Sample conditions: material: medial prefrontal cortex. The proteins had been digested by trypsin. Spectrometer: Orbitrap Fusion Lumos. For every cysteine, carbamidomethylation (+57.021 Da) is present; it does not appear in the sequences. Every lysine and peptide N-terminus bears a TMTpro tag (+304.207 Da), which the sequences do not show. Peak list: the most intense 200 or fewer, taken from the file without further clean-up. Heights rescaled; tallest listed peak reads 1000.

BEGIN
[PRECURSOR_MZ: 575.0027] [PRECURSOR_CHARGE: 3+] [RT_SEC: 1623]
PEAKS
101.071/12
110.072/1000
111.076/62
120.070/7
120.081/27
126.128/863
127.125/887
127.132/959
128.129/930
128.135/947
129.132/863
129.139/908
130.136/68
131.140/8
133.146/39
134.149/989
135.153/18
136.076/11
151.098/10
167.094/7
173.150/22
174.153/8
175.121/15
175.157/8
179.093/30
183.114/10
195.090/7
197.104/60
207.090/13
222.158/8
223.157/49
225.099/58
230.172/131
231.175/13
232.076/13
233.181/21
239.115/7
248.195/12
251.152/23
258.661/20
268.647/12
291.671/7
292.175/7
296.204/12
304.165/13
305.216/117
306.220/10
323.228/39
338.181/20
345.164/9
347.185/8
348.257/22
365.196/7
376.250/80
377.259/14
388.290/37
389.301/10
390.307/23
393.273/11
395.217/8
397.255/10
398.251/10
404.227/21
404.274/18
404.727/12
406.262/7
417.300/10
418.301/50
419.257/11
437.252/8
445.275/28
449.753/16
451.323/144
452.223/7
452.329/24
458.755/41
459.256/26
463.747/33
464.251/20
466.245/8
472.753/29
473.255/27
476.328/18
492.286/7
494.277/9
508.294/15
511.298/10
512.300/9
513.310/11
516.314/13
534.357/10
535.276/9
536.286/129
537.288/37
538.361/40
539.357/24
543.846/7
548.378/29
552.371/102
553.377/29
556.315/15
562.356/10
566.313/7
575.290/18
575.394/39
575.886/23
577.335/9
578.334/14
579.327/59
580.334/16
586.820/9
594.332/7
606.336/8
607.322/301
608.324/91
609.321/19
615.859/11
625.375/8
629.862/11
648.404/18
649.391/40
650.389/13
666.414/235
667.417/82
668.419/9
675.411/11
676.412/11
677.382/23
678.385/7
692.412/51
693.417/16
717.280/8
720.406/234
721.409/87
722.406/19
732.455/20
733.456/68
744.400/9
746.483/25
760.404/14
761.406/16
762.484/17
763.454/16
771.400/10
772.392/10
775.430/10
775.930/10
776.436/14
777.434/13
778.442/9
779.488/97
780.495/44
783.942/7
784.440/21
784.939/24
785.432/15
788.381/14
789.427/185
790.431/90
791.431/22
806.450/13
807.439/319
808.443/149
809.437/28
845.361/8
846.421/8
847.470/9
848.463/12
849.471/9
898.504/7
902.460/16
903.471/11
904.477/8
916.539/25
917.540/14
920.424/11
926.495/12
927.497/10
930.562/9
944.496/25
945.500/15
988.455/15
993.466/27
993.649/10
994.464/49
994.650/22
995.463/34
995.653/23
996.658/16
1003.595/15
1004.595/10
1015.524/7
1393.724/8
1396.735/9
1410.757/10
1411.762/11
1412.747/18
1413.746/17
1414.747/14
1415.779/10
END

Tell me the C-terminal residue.
That is lysine (K).

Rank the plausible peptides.
ACALSHINTK (very high)

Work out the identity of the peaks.
110.072 → imm. H
111.076 → imm. H iso1
126.128 → tag reporter
127.125 → tag reporter
127.132 → tag reporter
128.129 → tag reporter
128.135 → tag reporter
129.132 → tag reporter
129.139 → tag reporter
130.136 → tag reporter
131.140 → tag reporter
133.146 → tag reporter
134.149 → tag reporter
135.153 → tag reporter
197.104 → int SH-CO
207.090 → int SH-H2O
223.157 → int HI-CO
225.099 → int SH
232.076 → int CA
251.152 → int HI
305.216 → cleaved tag
306.220 → cleaved tag iso1
338.181 → int LSH
348.257 → a1
365.196 → int HIN
376.250 → b1
451.323 → y1
452.329 → y1 iso1
463.747 → b6-H2O(2+)
464.251 → b6-H2O(2+) iso1
466.245 → int HINT
472.753 → b6(2+)
473.255 → b6(2+) iso1
508.294 → a2
534.357 → y2-H2O
536.286 → b2
537.288 → b2 iso1
552.371 → y2
553.377 → y2 iso1
579.327 → a3
580.334 → a3 iso1
607.322 → b3
608.324 → b3 iso1
648.404 → y3-H2O
649.391 → y3-NH3
650.389 → y3-NH3 iso1
666.414 → y3
667.417 → y3 iso1
668.419 → y3 iso2
692.412 → a4
693.417 → a4 iso1
720.406 → b4
721.409 → b4 iso1
722.406 → b4 iso2
789.427 → b5-H2O
790.431 → b5-H2O iso1
791.431 → b5-H2O iso2
807.439 → b5
808.443 → b5 iso1
926.495 → b6-H2O
927.497 → b6-H2O iso1
944.496 → b6
945.500 → b6 iso1
1003.595 → y6
1004.595 → y6 iso1

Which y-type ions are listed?
y1, y2, y3 and y6.

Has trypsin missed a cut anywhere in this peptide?
No.

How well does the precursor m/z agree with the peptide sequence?
The calculated m/z comes out at 574.9987, for an error of +6.9 ppm.

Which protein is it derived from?
Quinone oxidoreductase-like protein 1 (Cryzl1, Q921W4), residues 39 to 48.